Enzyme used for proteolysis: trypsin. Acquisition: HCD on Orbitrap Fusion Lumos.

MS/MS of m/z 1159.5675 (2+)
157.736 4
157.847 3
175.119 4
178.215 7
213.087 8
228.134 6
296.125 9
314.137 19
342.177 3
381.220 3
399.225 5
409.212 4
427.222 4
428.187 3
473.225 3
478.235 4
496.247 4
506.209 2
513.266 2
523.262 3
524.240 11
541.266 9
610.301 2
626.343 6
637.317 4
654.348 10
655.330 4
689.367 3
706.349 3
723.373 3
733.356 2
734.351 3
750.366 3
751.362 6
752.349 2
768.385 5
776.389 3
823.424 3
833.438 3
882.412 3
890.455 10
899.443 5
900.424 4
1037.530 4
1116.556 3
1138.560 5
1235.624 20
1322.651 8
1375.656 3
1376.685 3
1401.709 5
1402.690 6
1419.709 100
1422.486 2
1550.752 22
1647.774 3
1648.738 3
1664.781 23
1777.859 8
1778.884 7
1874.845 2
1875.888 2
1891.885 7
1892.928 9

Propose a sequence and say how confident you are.
1. PDTINLNMPSPTFGGSTGGWLR (confidence 99%)

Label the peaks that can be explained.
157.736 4 ?
157.847 3 ?
175.119 4 y1
178.215 7 ?
213.087 8 b2
228.134 6 int. IN
296.125 9 b3-H2O
314.137 19 b3
342.177 3 int. NLN
381.220 3 ?
399.225 5 a4
409.212 4 b4-H2O
427.222 4 b4
428.187 3 ?
473.225 3 ?
478.235 4 ?
496.247 4 ?
506.209 2 ?
513.266 2 a5
523.262 3 ?
524.240 11 b5-NH3
541.266 9 b5
610.301 2 ?
626.343 6 ?
637.317 4 b6-NH3
654.348 10 b6
655.330 4 ?
689.367 3 y6
706.349 3 ?
723.373 3 ?
733.356 2 ?
734.351 3 ?
750.366 3 b7-H2O
751.362 6 b7-NH3
752.349 2 ?
768.385 5 b7
776.389 3 ?
823.424 3 ?
833.438 3 y8
882.412 3 b8-NH3
890.455 10 y9
899.443 5 b8
900.424 4 ?
1037.530 4 y10
1116.556 3 ?
1138.560 5 y11
1235.624 20 y12
1322.651 8 y13
1375.656 3 ?
1376.685 3 ?
1401.709 5 y14-H2O
1402.690 6 y14-NH3
1419.709 100 y14
1422.486 2 ?
1550.752 22 y15
1647.774 3 y16-NH3
1648.738 3 ?
1664.781 23 y16
1777.859 8 y17
1778.884 7 ?
1874.845 2 ?
1875.888 2 ?
1891.885 7 y18
1892.928 9 ?